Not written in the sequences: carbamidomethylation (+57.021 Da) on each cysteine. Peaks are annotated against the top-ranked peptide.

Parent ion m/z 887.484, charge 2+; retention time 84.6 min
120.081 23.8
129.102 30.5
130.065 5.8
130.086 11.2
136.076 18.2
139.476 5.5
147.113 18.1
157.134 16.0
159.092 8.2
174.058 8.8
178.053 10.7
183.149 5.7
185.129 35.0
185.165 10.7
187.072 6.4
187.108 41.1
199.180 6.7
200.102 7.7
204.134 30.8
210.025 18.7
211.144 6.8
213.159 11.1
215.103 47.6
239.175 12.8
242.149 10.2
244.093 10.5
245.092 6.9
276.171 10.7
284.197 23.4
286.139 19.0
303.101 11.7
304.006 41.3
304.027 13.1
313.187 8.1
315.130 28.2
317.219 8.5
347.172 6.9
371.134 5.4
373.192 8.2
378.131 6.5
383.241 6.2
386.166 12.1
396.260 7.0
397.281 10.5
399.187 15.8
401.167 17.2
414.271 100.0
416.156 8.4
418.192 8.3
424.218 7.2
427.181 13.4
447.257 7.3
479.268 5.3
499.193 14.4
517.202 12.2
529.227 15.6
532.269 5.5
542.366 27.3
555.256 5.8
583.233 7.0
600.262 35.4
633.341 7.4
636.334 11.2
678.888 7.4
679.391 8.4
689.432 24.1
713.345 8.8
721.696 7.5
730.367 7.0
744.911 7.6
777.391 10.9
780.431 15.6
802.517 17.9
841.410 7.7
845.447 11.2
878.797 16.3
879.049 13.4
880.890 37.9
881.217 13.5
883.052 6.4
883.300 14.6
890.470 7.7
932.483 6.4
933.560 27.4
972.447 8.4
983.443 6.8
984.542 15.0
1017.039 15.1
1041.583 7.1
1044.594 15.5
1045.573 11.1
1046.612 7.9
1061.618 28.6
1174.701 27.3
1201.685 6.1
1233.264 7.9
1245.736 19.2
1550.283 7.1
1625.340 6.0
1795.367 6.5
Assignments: 120.081 is F immonium; 129.102 is y1-H2O+; 130.086 is y1-NH3+; 147.113 is y1+; 157.134 is int(AL-CO); 183.149 is int(PL-CO); 185.129 is int(AL); 187.072 is int(AD); 187.108 is a2+; 200.102 is int(QA); 204.134 is y2+; 211.144 is int(PL); 215.103 is b2+; 242.149 is int(LQ); 244.093 is int(DQ); 276.171 is int(FK); 286.139 is b3+; 313.187 is int(QAL); 315.130 is int(ADQ); 317.219 is y3+; 373.192 is int(LQM); 386.166 is int(ADQA); 396.260 is y4-H2O+; 401.167 is b4+; 414.271 is y4+; 529.227 is b5+; 542.366 is y5+; 583.233 is b6-NH3+; 600.262 is b6+; 678.888 is y12-NH3++; 679.391 is y12-NH3++ 13C; 689.432 is y6+; 713.345 is b7+; 744.911 is y13++; 780.431 is y14++; 802.517 is y7+; 841.410 is b8+; 933.560 is y8+; 972.447 is b9+; 1044.594 is y9-NH3+; 1061.618 is y9+; 1174.701 is y10+; 1245.736 is y11+
Top hit: DVADQALQMLFKPLGK
How sure: almost certain, 99%
PTMs: none
Calculated mass: 1772.9495 Da
Share of listed intensity explained: 57%
Bond coverage: 14 of 15
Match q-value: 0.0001
Organism: Homo sapiens
Order not fixed by the main ion series: D1-V2

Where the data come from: The biological source of the sample is Homo sapiens. Single-cell label-free proteomics compared human oocytes at the germinal vesicle (immature) stage with metaphase II oocytes matured in vitro or in vivo, to describe protein changes during maturation and heterogeneity of in vitro matured oocytes. Several oocytes were often taken from the same donor. The sample: material: oocyte (single cell); time: germinal vesicle stage; treatment: none (immature). Protease for the digest: trypsin. Spectra from Q Exactive HF, fragmentation method HCD.